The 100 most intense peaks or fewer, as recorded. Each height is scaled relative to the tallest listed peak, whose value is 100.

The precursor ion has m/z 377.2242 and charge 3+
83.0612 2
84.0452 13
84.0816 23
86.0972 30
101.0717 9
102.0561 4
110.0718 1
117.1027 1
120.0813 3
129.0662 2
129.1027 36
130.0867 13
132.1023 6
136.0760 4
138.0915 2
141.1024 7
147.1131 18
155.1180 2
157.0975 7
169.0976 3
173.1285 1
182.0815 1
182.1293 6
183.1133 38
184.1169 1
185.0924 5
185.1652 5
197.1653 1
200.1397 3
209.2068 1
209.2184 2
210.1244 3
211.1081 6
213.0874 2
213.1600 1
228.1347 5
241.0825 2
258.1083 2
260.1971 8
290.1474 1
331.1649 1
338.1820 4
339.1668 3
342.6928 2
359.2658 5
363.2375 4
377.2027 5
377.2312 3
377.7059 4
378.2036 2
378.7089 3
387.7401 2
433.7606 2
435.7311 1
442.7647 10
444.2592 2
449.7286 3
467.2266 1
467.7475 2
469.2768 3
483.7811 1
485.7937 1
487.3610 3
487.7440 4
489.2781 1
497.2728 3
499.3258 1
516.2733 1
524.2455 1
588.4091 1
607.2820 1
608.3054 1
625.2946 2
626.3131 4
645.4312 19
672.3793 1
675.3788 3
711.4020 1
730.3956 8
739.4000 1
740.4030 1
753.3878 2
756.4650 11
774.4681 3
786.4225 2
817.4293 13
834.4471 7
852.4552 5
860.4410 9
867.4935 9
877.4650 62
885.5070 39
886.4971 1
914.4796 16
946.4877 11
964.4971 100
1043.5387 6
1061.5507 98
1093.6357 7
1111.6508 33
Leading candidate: QVQEGTKVLK (99%)
Molecular formula: C49H88N14O16 | Calculated monoisotopic mass: 1128.6503 Da | Precursor error: +0.4 ppm | Share of listed intensity explained: 34% | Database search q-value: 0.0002 | From protein: Cytoskeleton-associated protein 2 (CKAP2, Q8WWK9) | Residues: 64-73 | Organism: Homo sapiens | Residues whose order the peaks leave open: Q1-V2
Peak annotations: y1 +K 147.1131, y2 +L 260.1971, y3 +V 359.2658, y4 +K 487.3610, y5 +T 588.4091, y6 +G 645.4312, y7 +E 774.4681, y7^2+ 387.7401, b2 +QV 228.1347, y1-H2O 129.1027, y1-NH3 130.0867, y7-H2O 756.4650, y8-NH3 885.5070, y8-H2O^2+ 442.7647, b2-H2O 210.1244, b2-NH3 211.1081, b3-H2O 338.1820, b3-NH3 339.1668, b4-H2O 467.2266, b5-H2O 524.2455, b6-H2O 625.2946, b7-H2O 753.3878, b8-H2O 852.4552, a1 101.0717, a2 200.1397, E-H2O immonium 84.0452, K-NH3 immonium 84.0816, L/I immonium 86.0972, E immonium 102.0561

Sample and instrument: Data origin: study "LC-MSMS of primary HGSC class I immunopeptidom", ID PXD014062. Sample organism: Homo sapiens. Sample details: material: ovarian tumor tissue; clinical group: high-grade serous ovarian carcinoma; extract: MHC class I immunoprecipitated peptides (W6/32). There was no protease digestion in this experiment. The experiment used Q Exactive HF as its mass spectrometer.